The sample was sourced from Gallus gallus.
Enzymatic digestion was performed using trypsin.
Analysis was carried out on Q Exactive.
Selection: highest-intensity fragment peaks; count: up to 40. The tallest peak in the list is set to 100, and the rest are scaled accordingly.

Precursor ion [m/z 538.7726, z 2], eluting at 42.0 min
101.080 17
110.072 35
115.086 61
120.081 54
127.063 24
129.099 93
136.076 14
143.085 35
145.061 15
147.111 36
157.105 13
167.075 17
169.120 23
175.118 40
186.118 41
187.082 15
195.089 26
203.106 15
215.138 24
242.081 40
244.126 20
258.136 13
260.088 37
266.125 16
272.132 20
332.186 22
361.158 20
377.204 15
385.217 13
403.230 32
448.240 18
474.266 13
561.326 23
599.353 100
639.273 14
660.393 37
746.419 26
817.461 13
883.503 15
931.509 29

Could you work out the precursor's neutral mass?
1075.531 Da, where the mass equals 2 times (m/z − 1.00728).

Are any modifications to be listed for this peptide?
Modifications to report: none.

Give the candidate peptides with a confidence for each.
GSDAFPVAGQK
How sure: 99%

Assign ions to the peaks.
120.081 (Imm-F), 145.061 (b2+), 147.111 (y1+), 242.081 (b3-H2O+), 260.088 (b3+), 403.230 (y4+), 599.353 (y6+), 746.419 (y7+), 817.461 (y8+)

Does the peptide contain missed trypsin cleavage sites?
No site was missed.

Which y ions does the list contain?
y1, y4, y6, y7 and y8.

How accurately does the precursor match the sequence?
From the calculated m/z, 538.7722, an error of +0.8 ppm follows.